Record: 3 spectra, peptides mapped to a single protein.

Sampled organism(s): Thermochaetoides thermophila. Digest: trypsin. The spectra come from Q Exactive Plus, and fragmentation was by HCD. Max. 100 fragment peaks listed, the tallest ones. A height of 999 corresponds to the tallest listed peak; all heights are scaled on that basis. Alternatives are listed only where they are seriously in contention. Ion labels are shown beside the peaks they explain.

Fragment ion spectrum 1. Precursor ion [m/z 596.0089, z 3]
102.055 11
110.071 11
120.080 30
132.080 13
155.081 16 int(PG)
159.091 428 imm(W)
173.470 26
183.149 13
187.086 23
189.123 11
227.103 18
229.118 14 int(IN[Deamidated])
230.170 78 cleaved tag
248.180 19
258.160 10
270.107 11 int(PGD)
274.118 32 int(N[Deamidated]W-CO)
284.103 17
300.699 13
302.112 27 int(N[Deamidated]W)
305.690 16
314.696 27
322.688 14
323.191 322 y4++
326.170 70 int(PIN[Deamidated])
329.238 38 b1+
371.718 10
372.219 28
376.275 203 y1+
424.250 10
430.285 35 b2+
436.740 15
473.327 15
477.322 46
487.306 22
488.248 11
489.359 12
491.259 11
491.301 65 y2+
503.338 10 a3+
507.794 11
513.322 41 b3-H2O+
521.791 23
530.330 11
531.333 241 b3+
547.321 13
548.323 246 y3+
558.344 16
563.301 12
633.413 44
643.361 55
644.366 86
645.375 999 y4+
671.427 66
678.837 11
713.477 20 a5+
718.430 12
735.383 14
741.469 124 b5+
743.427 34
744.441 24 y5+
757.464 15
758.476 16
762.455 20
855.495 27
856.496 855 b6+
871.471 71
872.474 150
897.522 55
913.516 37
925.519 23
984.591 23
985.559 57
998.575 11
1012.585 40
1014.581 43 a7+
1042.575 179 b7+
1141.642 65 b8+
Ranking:
#1 [TMT6plex]-VTTPIN[Deamidated]WVPGDK[TMT6plex] (0.99)

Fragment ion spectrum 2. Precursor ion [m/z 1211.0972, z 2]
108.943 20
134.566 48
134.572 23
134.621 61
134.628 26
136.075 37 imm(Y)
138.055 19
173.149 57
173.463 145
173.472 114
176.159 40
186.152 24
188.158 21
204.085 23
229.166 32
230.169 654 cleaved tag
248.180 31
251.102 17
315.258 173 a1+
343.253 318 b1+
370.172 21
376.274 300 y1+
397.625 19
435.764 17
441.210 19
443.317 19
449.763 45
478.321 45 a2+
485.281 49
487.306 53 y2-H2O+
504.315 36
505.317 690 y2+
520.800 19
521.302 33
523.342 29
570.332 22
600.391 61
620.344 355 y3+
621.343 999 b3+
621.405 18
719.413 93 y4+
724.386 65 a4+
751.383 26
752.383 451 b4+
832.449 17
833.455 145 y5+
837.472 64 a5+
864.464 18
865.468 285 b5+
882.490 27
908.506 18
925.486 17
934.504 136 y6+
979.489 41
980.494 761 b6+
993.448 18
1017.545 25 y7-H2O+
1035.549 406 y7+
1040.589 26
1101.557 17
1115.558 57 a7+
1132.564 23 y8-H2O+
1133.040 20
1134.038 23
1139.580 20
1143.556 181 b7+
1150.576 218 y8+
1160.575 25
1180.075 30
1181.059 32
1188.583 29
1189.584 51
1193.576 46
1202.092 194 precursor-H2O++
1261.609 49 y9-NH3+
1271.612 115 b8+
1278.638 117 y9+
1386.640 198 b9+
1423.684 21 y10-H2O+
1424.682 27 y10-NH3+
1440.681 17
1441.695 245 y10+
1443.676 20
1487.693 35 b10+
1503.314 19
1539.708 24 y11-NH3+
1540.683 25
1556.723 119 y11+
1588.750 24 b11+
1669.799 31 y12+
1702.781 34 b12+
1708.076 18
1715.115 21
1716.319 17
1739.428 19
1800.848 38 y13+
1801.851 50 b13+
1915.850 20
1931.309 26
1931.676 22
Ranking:
#1 [TMT6plex]-LYDMIDYQDTTNVDEK[TMT6plex] (0.99)

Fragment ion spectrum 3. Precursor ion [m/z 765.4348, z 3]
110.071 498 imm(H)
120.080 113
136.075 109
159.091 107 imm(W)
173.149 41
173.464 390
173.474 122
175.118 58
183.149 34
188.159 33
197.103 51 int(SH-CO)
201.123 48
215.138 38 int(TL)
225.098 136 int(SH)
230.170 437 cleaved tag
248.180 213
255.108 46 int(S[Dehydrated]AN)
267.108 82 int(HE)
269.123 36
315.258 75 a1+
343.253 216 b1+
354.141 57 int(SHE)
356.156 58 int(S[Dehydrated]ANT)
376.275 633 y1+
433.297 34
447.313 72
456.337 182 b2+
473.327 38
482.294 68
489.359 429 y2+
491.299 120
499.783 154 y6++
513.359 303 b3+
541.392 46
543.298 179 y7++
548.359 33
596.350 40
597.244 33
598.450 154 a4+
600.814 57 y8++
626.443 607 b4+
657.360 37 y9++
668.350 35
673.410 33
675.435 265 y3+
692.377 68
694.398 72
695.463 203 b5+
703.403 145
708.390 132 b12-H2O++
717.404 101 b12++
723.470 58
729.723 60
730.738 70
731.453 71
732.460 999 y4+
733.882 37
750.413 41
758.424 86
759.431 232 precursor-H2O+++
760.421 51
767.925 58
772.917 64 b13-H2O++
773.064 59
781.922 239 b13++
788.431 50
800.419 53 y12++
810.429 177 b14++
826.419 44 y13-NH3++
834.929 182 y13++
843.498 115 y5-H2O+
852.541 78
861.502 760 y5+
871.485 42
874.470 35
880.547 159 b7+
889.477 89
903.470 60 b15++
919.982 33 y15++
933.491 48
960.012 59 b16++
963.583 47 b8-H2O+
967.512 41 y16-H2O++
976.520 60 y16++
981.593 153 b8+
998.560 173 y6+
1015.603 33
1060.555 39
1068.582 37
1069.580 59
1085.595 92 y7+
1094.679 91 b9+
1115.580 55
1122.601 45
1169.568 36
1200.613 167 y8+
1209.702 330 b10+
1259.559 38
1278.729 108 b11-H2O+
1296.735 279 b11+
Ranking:
#1 [TMT6plex]-LIGLS[Dehydrated]ANTLDSHEGWIK[TMT6plex] (0.90)

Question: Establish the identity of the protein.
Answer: Putative mitochondrial peroxiredoxin prx1 protein (CTHT_0047710, G0SAT5, Chaetomium thermophilum).

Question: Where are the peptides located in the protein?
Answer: LIGLSANTLDSHEGWIK (73-89), LYDMIDYQDTTNVDEK (114-129), VTTPINWVPGDK (179-190).

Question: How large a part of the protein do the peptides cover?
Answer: In residues: 45 of 225, or 20%.